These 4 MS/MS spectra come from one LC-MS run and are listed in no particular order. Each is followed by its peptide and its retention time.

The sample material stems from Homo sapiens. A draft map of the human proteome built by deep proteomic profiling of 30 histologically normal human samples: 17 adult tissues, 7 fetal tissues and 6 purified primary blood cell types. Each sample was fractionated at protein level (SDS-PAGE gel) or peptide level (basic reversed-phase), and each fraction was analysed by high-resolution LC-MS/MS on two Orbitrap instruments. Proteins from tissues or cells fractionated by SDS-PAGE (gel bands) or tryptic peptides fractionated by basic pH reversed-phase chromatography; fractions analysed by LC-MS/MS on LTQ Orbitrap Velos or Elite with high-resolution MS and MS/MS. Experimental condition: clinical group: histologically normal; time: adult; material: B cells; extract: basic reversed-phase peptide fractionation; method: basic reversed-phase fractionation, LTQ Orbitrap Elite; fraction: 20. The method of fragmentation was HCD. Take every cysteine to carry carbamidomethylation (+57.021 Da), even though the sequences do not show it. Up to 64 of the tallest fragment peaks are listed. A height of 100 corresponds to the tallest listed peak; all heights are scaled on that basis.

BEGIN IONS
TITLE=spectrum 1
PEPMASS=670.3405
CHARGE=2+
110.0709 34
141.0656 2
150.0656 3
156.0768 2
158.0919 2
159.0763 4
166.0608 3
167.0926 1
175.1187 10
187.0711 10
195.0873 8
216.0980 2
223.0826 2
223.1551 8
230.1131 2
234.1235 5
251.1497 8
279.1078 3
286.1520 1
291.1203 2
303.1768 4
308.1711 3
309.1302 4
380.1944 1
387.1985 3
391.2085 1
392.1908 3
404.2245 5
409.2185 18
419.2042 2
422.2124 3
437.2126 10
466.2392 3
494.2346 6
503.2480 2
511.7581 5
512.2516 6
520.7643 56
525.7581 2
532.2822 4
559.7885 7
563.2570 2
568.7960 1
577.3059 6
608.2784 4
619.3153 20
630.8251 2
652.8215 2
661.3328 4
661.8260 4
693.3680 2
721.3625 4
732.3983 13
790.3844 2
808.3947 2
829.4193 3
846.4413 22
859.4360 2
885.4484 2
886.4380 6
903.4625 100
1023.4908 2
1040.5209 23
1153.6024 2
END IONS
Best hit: GELHGNLSQTQR
Match probability: 0.99
Fragment assignments:
| m/z | ion |
|---|---|
| 110.0709 | H immonium |
| 158.0919 | y1-NH3+ |
| 159.0763 | a2+ |
| 167.0926 | int. HG-CO |
| 175.1187 | y1+ |
| 187.0711 | b2+ |
| 195.0873 | int. HG |
| 216.0980 | int. SQ |
| 223.1551 | int. LH-CO |
| 230.1131 | int. QT |
| 251.1497 | int. LH |
| 286.1520 | y2-NH3+ |
| 303.1768 | y2+ |
| 308.1711 | int. LHG |
| 309.1302 | int. HGN |
| 380.1944 | int. ELH |
| 387.1985 | y3-NH3+ |
| 404.2245 | y3+ |
| 409.2185 | a4+ |
| 419.2042 | b4-H2O+ |
| 422.2124 | int. LHGN |
| 437.2126 | b4+ |
| 466.2392 | a5+ |
| 494.2346 | b5+ |
| 511.7581 | y9-H2O++ |
| 512.2516 | y9-NH3++ |
| 520.7643 | y9++ |
| 532.2822 | y4+ |
| 568.7960 | y10-NH3++ |
| 577.3059 | y10++ |
| 608.2784 | b6+ |
| 619.3153 | y5+ |
| 661.3328 | precursor-H2O++ |
| 661.8260 | precursor-NH3++ |
| 693.3680 | a7+ |
| 721.3625 | b7+ |
| 732.3983 | y6+ |
| 790.3844 | b8-H2O+ |
| 808.3947 | b8+ |
| 829.4193 | y7-NH3+ |
| 846.4413 | y7+ |
| 885.4484 | y8-H2O+ |
| 886.4380 | y8-NH3+ |
| 903.4625 | y8+ |
| 1023.4908 | y9-NH3+ |
| 1040.5209 | y9+ |
| 1153.6024 | y10+ |
Eluted at 21.3 min

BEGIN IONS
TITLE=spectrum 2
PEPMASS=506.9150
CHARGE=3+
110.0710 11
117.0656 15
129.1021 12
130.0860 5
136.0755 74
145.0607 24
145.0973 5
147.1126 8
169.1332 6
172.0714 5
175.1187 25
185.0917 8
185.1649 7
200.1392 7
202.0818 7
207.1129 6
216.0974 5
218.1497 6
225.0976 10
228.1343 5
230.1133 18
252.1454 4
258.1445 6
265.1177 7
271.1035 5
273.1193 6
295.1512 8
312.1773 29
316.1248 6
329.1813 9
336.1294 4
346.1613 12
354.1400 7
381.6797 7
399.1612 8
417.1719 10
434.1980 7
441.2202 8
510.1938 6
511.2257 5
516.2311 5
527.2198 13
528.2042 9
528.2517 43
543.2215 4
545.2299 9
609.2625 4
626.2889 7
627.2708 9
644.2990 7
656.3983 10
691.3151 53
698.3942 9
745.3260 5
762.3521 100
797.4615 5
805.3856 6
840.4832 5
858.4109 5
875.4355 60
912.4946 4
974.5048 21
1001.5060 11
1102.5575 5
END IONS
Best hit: SGGNTQVIAYSEHR
Match probability: 0.99
Fragment assignments:
| m/z | ion |
|---|---|
| 110.0710 | H immonium |
| 117.0656 | a2+ |
| 136.0755 | Y immonium |
| 145.0607 | b2+ |
| 172.0714 | int. GN |
| 175.1187 | y1+ |
| 200.1392 | int. QV-CO |
| 202.0818 | b3+ |
| 216.0974 | int. NT |
| 228.1343 | int. QV |
| 230.1133 | int. TQ |
| 273.1193 | int. GNT |
| 295.1512 | y2-NH3+ |
| 312.1773 | y2+ |
| 316.1248 | b4+ |
| 329.1813 | int. TQV |
| 336.1294 | int. SEH-H2O |
| 346.1613 | y5++ |
| 354.1400 | int. SEH |
| 381.6797 | y6++ |
| 399.1612 | b5-H2O+ |
| 417.1719 | b5+ |
| 441.2202 | y3+ |
| 511.2257 | y4-NH3+ |
| 527.2198 | b6-H2O+ |
| 528.2042 | b6-NH3+ |
| 528.2517 | y4+ |
| 545.2299 | b6+ |
| 626.2889 | b7-H2O+ |
| 627.2708 | b7-NH3+ |
| 644.2990 | b7+ |
| 691.3151 | y5+ |
| 745.3260 | y6-NH3+ |
| 762.3521 | y6+ |
| 858.4109 | y7-NH3+ |
| 875.4355 | y7+ |
| 974.5048 | y8+ |
| 1102.5575 | y9+ |
Eluted at 30.4 min

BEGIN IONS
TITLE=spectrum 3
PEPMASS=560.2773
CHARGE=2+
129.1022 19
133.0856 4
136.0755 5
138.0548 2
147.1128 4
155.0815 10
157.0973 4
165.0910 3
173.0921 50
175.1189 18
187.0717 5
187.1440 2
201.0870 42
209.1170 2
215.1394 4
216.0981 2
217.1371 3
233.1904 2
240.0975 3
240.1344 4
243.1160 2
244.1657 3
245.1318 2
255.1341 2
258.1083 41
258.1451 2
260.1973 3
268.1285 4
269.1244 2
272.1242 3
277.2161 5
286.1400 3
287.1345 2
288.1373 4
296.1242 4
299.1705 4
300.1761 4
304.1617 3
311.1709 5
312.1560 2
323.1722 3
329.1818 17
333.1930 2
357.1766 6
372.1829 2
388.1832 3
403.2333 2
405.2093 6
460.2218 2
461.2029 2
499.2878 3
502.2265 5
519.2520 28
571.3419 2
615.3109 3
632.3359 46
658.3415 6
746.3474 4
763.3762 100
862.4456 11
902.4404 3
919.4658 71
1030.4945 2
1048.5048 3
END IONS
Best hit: AEGVMLNTER
Match probability: 0.99
Fragment assignments:
| m/z | ion |
|---|---|
| 129.1022 | int. GV-CO |
| 157.0973 | int. GV |
| 173.0921 | a2+ |
| 175.1189 | y1+ |
| 187.0717 | int. EG |
| 201.0870 | b2+ |
| 216.0981 | int. NT |
| 217.1371 | int. ML-CO |
| 240.0975 | b3-H2O+ |
| 245.1318 | int. ML |
| 258.1083 | b3+ |
| 268.1285 | int. EGV-H2O |
| 286.1400 | int. EGV |
| 287.1345 | y2-NH3+ |
| 288.1373 | int. GVM |
| 304.1617 | y2+ |
| 329.1818 | a4+ |
| 357.1766 | b4+ |
| 388.1832 | y3-NH3+ |
| 405.2093 | y3+ |
| 460.2218 | int. MLNT |
| 502.2265 | y4-NH3+ |
| 519.2520 | y4+ |
| 615.3109 | y5-NH3+ |
| 632.3359 | y5+ |
| 746.3474 | y6-NH3+ |
| 763.3762 | y6+ |
| 862.4456 | y7+ |
| 902.4404 | y8-NH3+ |
| 919.4658 | y8+ |
| 1030.4945 | y9-H2O+ |
| 1048.5048 | y9+ |
Eluted at 33.2 min

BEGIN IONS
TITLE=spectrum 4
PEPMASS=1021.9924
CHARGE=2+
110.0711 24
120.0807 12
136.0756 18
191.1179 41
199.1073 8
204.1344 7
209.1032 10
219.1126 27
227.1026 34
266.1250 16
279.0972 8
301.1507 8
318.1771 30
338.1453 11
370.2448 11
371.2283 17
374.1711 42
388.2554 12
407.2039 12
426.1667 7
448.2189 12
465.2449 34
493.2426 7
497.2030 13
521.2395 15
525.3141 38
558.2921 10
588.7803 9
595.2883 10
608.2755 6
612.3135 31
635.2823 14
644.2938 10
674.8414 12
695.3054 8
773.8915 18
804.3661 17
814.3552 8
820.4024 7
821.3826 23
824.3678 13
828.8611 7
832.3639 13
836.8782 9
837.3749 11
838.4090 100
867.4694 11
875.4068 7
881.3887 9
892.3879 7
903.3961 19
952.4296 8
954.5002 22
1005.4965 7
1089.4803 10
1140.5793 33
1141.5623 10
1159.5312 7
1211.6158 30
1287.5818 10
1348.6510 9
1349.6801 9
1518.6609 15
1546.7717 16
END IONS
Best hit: AFYDPTHAWSGGLDHQLK
Match probability: 0.99
Fragment assignments:
| m/z | ion |
|---|---|
| 110.0711 | H immonium |
| 120.0807 | F immonium |
| 136.0756 | Y immonium |
| 191.1179 | a2+ |
| 199.1073 | int. PT |
| 209.1032 | int. HA |
| 219.1126 | b2+ |
| 266.1250 | int. HQ |
| 279.0972 | int. YD |
| 370.2448 | y3-H2O+ |
| 371.2283 | y3-NH3+ |
| 388.2554 | y3+ |
| 407.2039 | int. PTHA |
| 426.1667 | int. FYD |
| 497.2030 | b4+ |
| 525.3141 | y4+ |
| 674.8414 | y12++ |
| 695.3054 | b6+ |
| 773.8915 | y14++ |
| 804.3661 | a7+ |
| 814.3552 | b7-H2O+ |
| 832.3639 | b7+ |
| 867.4694 | y8+ |
| 875.4068 | a8+ |
| 892.3879 | b16++ |
| 903.3961 | b8+ |
| 954.5002 | y9+ |
| 1089.4803 | b9+ |
| 1140.5793 | y10+ |
| 1211.6158 | y11+ |
| 1518.6609 | b14+ |
| 1546.7717 | y14+ |
Eluted at 59.9 min